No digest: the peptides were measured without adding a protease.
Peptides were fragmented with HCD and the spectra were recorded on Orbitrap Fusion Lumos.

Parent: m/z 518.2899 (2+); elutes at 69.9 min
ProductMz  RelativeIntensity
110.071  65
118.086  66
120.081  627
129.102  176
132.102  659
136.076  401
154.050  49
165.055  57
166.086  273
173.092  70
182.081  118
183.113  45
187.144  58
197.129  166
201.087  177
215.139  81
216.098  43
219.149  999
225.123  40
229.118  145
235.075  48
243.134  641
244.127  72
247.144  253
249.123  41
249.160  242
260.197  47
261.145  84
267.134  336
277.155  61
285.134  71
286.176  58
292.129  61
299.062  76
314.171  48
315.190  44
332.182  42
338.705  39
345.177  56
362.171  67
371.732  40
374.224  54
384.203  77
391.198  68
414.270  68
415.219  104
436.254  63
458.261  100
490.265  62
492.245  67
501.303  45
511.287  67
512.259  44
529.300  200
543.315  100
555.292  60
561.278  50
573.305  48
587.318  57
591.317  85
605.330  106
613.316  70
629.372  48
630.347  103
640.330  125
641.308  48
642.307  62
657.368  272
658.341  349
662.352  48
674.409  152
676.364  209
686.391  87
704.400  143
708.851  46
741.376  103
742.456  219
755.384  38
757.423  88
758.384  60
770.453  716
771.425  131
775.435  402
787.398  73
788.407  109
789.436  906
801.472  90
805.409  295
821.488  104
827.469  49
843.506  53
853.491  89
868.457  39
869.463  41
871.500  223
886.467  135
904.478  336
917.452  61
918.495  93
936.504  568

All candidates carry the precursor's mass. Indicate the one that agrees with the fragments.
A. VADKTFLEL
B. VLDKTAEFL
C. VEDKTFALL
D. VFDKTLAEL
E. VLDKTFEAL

VFDKTLAEL, choice D. Matched b and y ions by option: 7 for A, 4 for B, 4 for C, 13 for D and 5 for E.

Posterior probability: 0.99
Assigned peaks: [(219.149, "a2"), (789.436, "y7"), (132.102, "y1"), (243.134, "y2-H2O"), (120.081, "immonium F"), (936.504, "y8"), (775.435, "b7"), (904.478, "b8"), (247.144, "b2"), (201.087, "int. AE"), (197.129, "int. TL-H2O"), (674.409, "y6"), (704.400, "b6"), (886.467, "b8-H2O"), (771.425, "y7-H2O"), (415.219, "int. TLAE"), (458.261, "int. DKTL"), (918.495, "y8-H2O"), (757.423, "b7-H2O"), (686.391, "b6-H2O"), (591.317, "b5"), (261.145, "y2"), (215.139, "int. TL"), (244.127, "int. DK"), (173.092, "int. AE-CO"), (391.198, "int. FDK"), (414.270, "int. KTLA"), (492.245, "int. FDKT"), (362.171, "b3"), (490.265, "b4"), (286.176, "int. TLA"), (187.144, "int. TL-CO"), (345.177, "int. DKT"), (573.305, "b5-H2O"), (314.171, "y3-H2O"), (332.182, "y3")]